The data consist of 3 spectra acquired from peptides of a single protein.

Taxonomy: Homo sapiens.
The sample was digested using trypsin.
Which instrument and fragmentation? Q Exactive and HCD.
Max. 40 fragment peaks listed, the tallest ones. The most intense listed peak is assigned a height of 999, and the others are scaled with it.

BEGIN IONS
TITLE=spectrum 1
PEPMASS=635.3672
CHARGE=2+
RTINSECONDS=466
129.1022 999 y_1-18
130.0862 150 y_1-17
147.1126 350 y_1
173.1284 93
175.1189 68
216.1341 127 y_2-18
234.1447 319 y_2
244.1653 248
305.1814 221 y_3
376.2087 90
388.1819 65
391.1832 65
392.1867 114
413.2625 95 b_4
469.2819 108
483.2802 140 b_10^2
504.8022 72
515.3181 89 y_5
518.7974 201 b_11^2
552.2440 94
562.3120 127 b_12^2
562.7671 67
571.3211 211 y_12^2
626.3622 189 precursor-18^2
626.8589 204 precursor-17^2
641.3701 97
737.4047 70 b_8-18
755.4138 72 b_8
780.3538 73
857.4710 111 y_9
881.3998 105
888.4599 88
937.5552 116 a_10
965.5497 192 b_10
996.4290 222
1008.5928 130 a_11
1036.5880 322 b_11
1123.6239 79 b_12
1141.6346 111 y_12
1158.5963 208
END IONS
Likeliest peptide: KAGRPGTSPLASK
Certainty: 99%
Alternative assignments: nothing close

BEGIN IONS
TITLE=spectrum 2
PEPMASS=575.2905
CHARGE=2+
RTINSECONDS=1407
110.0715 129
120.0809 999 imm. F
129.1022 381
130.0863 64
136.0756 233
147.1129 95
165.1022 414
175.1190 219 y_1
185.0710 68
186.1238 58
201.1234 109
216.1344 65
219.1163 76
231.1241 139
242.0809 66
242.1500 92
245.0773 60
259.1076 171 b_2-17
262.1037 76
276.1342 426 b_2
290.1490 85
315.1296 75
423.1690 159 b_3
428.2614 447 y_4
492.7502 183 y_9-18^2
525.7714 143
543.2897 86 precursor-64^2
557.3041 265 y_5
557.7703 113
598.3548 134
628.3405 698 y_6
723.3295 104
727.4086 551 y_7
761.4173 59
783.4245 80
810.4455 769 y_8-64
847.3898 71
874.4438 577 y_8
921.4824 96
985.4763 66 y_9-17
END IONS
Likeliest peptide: FQM[Oxidation]VAEGPVR
Certainty: 99%
Alternative assignments: nothing close

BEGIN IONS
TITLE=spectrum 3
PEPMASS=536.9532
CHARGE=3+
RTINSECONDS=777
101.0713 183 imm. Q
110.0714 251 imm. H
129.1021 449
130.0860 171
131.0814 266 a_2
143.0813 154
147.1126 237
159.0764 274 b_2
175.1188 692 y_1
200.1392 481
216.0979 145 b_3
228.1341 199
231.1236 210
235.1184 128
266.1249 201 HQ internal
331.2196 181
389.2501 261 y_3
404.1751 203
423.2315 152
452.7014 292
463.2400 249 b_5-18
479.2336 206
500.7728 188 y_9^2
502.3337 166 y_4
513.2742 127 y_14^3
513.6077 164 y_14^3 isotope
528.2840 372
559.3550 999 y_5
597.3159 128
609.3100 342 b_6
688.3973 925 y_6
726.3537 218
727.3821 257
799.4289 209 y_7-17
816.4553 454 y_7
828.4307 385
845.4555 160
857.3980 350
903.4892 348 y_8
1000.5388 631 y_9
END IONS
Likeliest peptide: ASGKHQPSQEGLTLR
Certainty: 99%
Alternative assignments: nothing close

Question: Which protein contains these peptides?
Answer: Obscurin (OBSCN, Q5VST9).